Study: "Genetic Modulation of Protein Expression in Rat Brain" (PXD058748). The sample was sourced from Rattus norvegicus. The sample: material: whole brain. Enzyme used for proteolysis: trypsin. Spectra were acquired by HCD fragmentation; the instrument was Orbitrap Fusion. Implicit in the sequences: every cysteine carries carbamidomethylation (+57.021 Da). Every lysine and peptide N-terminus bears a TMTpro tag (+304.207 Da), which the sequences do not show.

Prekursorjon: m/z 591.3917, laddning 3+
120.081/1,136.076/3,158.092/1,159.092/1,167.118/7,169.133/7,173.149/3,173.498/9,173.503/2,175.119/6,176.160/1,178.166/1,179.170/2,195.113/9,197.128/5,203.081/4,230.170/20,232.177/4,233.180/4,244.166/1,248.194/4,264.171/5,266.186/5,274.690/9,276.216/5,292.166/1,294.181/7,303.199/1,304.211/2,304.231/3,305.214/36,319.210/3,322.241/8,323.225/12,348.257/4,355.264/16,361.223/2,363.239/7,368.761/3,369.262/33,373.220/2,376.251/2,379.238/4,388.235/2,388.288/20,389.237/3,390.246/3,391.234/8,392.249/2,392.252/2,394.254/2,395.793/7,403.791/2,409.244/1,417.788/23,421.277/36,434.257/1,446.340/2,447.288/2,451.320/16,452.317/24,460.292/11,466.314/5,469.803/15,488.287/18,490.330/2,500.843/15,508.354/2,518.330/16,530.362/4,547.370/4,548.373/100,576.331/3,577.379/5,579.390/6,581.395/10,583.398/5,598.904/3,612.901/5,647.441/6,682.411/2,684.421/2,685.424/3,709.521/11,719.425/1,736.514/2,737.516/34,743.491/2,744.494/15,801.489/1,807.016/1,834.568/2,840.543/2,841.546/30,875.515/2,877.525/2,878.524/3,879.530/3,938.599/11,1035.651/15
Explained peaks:
mz,ion
451.320,y1
548.373,y2
274.690,y2^2+
647.441,y3
744.494,y4
841.546,y5
421.277,y5^2+
938.599,y6
469.803,y6^2+
1035.651,y7
518.330,y7^2+
737.516,b1
369.262,b1^2+
834.568,b2
417.788,b2^2+
466.314,b3^2+
612.901,b6^2+
530.362,y2-H2O
709.521,a1
167.118,internal-PP-CO
169.133,internal-PV-CO
195.113,internal-PP
197.128,internal-PV
292.166,internal-PPP
294.181,internal-PPV
391.234,internal-PPPV
488.287,internal-PPPPV
305.214,cleaved tag
Proposed peptide: KPPPPVPK
Reliability: very strong
Formula: C66[13C]21H145N13[15N]6O18
Mass error: -0.5 ppm
Bonds covered: 7 of 7
Residues whose order the peaks leave open: none